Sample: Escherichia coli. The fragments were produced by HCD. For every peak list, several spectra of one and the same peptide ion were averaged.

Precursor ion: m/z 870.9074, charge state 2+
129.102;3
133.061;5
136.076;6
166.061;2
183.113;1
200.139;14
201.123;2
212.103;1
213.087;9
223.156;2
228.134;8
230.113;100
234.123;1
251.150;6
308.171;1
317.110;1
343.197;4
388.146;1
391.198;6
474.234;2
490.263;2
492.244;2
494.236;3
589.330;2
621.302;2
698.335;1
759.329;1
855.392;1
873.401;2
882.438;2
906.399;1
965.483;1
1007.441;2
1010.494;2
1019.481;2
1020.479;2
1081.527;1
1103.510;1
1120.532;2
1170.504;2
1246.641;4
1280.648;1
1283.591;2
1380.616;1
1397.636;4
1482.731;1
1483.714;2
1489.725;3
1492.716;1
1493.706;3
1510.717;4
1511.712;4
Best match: NLYTFKN(+0.98)QASN(+0.98)DLPN
Conf.: almost certain, 99%
Not ruled out: n/a
PTMs: deamidation on N7 and deamidation on N11
Molecular formula: C76H113N19O28
Theoretical neutral mass: 1739.8002 Da
Matched intensity: 72%
Backbone bonds with an ion: 10 of 14
Protein match: Acid stress chaperone HdeB (hdeB, P0AET2)
Position in protein: 94-108
Protein's organism: Escherichia coli
Residues the ladder does not order: N1-L2, F5-N7, S10-N11
Annotation:
133.061 y1
136.076 immonium Y
200.139 a2
212.103 y2-H2O
213.087 y2-NH3
228.134 b2
230.113 y2
343.197 y3
391.198 b3
474.234 b4-H2O
492.244 b4
621.302 b5-H2O
882.438 b7
1010.494 b8
1081.527 b9
1283.591 b11
1380.616 b12-H2O
1483.714 a13
1511.712 b13